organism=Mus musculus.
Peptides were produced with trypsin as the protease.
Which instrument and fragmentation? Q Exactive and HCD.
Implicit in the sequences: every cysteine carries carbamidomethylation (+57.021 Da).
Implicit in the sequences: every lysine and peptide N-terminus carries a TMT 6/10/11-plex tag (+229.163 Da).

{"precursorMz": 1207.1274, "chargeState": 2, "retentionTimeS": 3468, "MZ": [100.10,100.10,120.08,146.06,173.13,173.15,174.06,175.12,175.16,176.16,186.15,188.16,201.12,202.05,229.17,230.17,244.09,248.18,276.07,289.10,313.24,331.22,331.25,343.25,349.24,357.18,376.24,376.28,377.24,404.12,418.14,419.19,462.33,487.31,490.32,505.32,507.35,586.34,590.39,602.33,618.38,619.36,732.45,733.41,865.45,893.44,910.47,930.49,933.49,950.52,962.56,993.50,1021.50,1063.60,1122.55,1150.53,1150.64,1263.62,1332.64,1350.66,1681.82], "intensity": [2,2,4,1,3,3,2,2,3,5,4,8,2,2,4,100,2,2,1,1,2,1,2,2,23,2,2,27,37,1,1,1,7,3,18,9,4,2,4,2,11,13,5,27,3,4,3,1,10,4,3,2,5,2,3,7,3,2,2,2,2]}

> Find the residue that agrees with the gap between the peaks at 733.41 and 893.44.
The distance between the peaks is 160.03, which fits the residue mass of cysteine (C) with carbamidomethylation, 160.03.

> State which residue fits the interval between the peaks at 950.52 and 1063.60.
The distance between the peaks is 113.08, which fits the residue mass of leucine or isoleucine (L/I), 113.08.

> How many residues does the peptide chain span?
Residues: 15.

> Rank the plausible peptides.
FLQDCQELSLW[Dioxidation]INEK
Match confidence: 90%

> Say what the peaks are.
y(1) 376.28
y(2) 505.32
y(3) 619.36
y(4) 732.45
y(5) 950.52
y(6) 1063.60
y(7) 1150.64
b(1) 377.24
b(2) 490.32
b(3) 618.38
b(4) 733.41
b(5) 893.44
b(6) 1021.50
b(8) 1263.62
b(9) 1350.66
b(11) 1681.82
y(2)-H2O 487.31
y(3)-NH3 602.33
y(5)-NH3 933.49
b(9)-H2O 1332.64
a(1) 349.24
a(2) 462.33
a(3) 590.39
a(5) 865.45
a(6) 993.50
int(LS-CO) 173.13
int(LS) 201.12
int(QD) 244.09
int(DC) 276.07
int(CQ) 289.10
int(LQD) 357.18
int(QDC) 404.12
int(CQE) 418.14
int(SLW[Dioxidation]) 419.19
immonium F 120.08
tag ion 230.17

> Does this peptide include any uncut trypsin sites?
No missed cleavages.